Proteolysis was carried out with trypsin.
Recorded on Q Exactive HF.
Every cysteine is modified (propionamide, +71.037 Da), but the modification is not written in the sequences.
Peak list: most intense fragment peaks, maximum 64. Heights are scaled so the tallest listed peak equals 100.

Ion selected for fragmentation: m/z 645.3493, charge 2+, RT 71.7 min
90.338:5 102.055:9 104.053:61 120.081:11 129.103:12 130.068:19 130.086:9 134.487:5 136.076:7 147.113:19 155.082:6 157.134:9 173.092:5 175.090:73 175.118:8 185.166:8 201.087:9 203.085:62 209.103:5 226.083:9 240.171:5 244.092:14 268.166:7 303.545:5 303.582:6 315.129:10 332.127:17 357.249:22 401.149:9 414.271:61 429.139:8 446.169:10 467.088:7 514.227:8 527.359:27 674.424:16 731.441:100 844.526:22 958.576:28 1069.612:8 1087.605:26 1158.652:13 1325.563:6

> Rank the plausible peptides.
MAENLGFLGPLK
Reliability: 99%

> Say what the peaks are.
y1	147.113
y3	357.249
y4	414.271
y5	527.359
y6	674.424
y7	731.441
y8	844.526
y9	958.576
y10	1087.605
y11	1158.652
b2	203.085
b3	332.127
b4	446.169
y1-H2O	129.103
y1-NH3	130.086
y10-H2O	1069.612
b4-NH3	429.139
a2	175.090
internal-GP	155.082
internal-AE-CO	173.092
internal-AE	201.087
internal-EN-H2O	226.083
internal-EN	244.092
internal-LGP	268.166
internal-AEN	315.129
imm. E	102.055
imm. M	104.053
imm. F	120.081